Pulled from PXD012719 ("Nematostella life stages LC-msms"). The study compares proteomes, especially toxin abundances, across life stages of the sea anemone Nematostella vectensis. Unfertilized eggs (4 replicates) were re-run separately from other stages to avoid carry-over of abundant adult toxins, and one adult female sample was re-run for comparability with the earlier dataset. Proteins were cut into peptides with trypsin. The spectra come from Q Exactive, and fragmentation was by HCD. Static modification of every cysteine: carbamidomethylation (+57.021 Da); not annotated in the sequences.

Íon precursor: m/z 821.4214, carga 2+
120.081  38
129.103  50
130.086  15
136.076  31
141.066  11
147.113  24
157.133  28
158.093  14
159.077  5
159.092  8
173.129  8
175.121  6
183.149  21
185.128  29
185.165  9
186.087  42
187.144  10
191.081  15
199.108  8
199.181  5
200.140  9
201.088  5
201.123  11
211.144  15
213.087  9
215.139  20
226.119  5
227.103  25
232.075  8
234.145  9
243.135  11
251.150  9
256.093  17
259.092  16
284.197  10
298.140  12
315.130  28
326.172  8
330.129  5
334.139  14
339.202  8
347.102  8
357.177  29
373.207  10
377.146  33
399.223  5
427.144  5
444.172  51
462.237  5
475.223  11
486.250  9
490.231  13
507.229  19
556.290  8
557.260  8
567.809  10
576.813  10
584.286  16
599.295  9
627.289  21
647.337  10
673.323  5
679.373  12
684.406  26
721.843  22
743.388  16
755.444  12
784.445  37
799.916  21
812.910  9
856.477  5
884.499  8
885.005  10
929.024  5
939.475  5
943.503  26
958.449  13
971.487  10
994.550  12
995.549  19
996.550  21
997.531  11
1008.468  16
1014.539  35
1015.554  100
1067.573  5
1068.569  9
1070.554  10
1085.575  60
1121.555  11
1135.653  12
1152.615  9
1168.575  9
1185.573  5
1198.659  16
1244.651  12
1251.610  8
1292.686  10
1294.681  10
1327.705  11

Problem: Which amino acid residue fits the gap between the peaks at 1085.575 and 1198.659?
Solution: The interval measures 113.084 and matches leucine or isoleucine (L/I), residue mass 113.084.

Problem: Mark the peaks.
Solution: 129.103 [y1-18], 130.086 [y1-17], 147.113 [y1], 158.093 [a2], 186.087 [b2], 315.130 [b3], 330.129 [int AEE], 373.207 [int ASIT], 427.144 [b4-17], 444.172 [b4], 557.260 [b5], 743.388 [y6], 812.910 [prec-17^2], 856.477 [y7], 943.503 [y8], 1014.539 [y9], 1067.573 [y10-18], 1085.575 [y10], 1198.659 [y11], 1327.705 [y12]

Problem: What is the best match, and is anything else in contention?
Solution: NAEEIAASITNHMLK (prob. 99%)

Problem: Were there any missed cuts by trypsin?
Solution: None were missed.

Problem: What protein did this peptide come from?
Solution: Uncharacterized protein (NEMVEDRAFT_v1g79458, A7REY8), residues 192 to 206.

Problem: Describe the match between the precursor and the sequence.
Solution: The theoretical value, m/z 821.4169, yields a relative error of +5.5 ppm.